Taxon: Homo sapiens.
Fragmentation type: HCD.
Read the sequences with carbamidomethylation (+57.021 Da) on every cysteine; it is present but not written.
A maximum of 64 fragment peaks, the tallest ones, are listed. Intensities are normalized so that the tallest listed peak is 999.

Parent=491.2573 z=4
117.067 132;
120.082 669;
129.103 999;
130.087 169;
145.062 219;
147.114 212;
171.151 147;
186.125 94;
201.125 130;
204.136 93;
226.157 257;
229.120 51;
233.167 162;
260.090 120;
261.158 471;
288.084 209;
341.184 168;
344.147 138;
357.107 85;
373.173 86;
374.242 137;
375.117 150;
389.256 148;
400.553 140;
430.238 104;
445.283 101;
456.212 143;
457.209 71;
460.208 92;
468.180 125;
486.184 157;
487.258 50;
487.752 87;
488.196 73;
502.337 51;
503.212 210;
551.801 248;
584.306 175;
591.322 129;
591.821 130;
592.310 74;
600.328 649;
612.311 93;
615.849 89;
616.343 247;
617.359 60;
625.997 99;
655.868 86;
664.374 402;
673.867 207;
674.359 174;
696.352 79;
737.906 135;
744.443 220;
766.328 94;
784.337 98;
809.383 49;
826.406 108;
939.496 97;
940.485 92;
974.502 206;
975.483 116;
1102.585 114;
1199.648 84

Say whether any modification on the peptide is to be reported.
No modifications to list.

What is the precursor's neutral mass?
1961.000 Da = 4 × (m/z − 1.00728).

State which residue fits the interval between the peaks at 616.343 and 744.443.
Delta = 128.100; match: lysine (K) (residue mass 128.095).

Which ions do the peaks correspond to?
internal SG-CO = 117.067 | F immonium = 120.082 | y1-H2O = 129.103 | y1-NH3 = 130.087 | internal SG = 145.062 | y1 = 147.114 | y2-H2O = 186.125 | internal DL-CO = 201.125 | y2 = 204.136 | internal PK = 226.157 | internal DL = 229.120 | internal SGD = 260.090 | y3 = 261.158 | internal GDD = 288.084 | internal PKD = 341.184 | internal DDL = 344.147 | y4 = 374.242 | internal SGDD = 375.117 | y12+++ = 400.553 | y9++ = 430.238 | y5 = 445.283 | internal PKDD = 456.212 | b5-NH3 = 486.184 | internal KDDK = 487.258 | y10++ = 487.752 | b5 = 503.212 | y11++ = 551.801 | internal PKDDK = 584.306 | y12-H2O++ = 591.322 | y12-NH3++ = 591.821 | y12++ = 600.328 | y7 = 616.343 | y13++ = 673.867 | y8 = 744.443 | y10 = 974.502 | y11 = 1102.585 | y12 = 1199.648

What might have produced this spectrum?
{"KSGDDLFPKDDKGNAIGGK": 0.99}

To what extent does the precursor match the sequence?
Theoretical m/z 491.2536; mass error +7.5 ppm.

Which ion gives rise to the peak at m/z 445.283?
The signal at m/z 445.283 is annotated y5: the last 5 residues (AIGGK), charge 1+.

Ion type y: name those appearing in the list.
y1, y2, y3, y4, y5, y7, y8, y9, y10, y11, y12 and y13.

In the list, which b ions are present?
b5.